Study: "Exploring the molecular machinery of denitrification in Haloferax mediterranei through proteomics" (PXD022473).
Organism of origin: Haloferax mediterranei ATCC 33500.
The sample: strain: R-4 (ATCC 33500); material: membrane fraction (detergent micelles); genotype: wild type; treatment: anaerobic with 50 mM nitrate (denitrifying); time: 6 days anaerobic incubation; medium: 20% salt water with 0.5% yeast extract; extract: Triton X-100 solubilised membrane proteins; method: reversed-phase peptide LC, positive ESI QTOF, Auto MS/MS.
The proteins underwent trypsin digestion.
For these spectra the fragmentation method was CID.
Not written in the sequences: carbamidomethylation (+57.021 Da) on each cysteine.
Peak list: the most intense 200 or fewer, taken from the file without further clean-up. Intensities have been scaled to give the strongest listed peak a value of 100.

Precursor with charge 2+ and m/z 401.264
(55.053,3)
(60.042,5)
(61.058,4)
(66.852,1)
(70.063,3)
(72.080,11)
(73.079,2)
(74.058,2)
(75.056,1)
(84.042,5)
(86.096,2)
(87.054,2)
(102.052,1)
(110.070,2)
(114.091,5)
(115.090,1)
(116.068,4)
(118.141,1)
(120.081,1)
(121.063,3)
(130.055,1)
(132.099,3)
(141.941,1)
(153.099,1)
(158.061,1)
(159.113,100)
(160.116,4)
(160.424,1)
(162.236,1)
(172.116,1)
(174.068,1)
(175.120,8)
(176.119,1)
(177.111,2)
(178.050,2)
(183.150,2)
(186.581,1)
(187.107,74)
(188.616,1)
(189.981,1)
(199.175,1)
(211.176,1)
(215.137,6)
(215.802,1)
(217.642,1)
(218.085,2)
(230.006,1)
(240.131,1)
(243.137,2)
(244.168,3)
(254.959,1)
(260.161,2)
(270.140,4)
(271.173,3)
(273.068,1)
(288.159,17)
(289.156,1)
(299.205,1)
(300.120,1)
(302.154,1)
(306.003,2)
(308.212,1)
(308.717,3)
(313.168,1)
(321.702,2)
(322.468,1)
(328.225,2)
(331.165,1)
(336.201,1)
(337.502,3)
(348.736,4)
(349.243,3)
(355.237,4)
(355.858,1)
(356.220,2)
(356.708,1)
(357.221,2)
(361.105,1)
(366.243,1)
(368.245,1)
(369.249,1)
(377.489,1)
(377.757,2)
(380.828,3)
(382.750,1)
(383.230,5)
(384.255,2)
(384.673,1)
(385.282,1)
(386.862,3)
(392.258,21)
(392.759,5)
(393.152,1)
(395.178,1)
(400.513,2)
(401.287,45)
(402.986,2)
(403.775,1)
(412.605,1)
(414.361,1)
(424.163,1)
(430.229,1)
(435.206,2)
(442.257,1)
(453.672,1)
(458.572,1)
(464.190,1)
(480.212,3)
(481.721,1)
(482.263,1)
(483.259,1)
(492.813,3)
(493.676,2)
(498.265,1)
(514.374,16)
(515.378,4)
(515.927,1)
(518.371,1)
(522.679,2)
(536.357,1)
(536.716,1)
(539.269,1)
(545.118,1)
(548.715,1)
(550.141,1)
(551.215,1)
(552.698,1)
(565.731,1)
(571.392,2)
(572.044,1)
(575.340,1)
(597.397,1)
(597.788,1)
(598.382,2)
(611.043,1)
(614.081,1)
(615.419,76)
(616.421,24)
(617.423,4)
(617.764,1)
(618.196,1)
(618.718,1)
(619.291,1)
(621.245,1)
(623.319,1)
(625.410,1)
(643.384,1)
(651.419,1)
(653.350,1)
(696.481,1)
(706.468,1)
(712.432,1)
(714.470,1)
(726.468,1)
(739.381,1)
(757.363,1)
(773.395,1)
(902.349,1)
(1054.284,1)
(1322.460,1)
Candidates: unassigned
Measured neutral mass: 800.513 Da